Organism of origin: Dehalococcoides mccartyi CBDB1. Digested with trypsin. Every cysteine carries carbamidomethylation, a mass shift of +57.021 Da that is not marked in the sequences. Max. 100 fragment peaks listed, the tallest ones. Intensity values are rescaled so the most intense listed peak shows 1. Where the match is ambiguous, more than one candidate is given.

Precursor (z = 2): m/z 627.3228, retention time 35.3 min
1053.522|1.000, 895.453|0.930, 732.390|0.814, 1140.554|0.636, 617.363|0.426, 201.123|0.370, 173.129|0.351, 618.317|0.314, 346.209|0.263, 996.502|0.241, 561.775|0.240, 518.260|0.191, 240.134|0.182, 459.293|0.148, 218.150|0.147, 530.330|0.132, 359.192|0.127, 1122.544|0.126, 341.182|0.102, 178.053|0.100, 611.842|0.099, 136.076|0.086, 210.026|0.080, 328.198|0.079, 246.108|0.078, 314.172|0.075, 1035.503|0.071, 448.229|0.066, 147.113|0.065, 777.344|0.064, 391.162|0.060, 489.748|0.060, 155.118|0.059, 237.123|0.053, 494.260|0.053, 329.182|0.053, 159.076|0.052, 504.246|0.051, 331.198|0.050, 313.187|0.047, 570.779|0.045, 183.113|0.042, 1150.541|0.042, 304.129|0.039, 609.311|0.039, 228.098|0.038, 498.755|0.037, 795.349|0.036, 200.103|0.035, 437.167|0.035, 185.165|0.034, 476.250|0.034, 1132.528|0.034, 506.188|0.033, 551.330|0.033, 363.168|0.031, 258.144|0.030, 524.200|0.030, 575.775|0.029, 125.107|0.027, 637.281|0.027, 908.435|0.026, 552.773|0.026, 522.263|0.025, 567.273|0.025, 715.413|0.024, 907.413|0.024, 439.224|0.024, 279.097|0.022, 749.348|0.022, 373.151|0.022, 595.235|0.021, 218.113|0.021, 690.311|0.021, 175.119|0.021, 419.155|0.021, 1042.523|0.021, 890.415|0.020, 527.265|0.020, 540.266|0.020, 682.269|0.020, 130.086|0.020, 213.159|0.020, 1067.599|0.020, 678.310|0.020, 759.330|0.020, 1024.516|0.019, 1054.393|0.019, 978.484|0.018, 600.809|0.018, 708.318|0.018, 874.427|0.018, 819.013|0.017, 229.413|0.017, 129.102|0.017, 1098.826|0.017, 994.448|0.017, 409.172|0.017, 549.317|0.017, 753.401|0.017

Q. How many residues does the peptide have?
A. The peptide has 12 residues.

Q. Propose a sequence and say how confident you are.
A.
- LSGTYDSAIQAK | high, 99%

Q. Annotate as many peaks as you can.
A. 129.102 is y1-18 | 130.086 is y1-17 | 136.076 is Imm-Y | 147.113 is y1 | 159.076 is int GT | 173.129 is a2 | 183.113 is b2-18 | 200.103 is int QA | 201.123 is b2 | 218.150 is y2 | 228.098 is int SGT-18 | 240.134 is b3-18 | 246.108 is int SGT | 258.144 is b3 | 279.097 is int YD | 313.187 is int AIQ | 328.198 is y3-18 | 329.182 is y3-17 | 331.198 is a4 | 341.182 is b4-18 | 346.209 is y3 | 359.192 is b4 | 409.172 is int SGTY | 437.167 is int GTYD | 439.224 is y8-18^2+ | 448.229 is y8^2+ | 459.293 is y4 | 489.748 is y9-18^2+ | 498.755 is y9^2+ | 504.246 is b5-18 | 518.260 is y10-18^2+ | 527.265 is y10^2+ | 530.330 is y5 | 561.775 is y11-18^2+ | 570.779 is y11^2+ | 617.363 is y6 | 618.317 is p-18^2+ | 637.281 is b6 | 732.390 is y7 | 777.344 is b8-18 | 795.349 is b8 | 895.453 is y8 | 908.435 is b9 | 978.484 is y9-18 | 996.502 is y9 | 1035.503 is y10-18 | 1053.522 is y10 | 1122.544 is y11-18 | 1140.554 is y11

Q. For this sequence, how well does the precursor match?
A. m/z (calc) = 627.3222; error = +0.9 ppm.

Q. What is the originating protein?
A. DegV family protein (degV, A0A916KLX6), residues 92 to 103.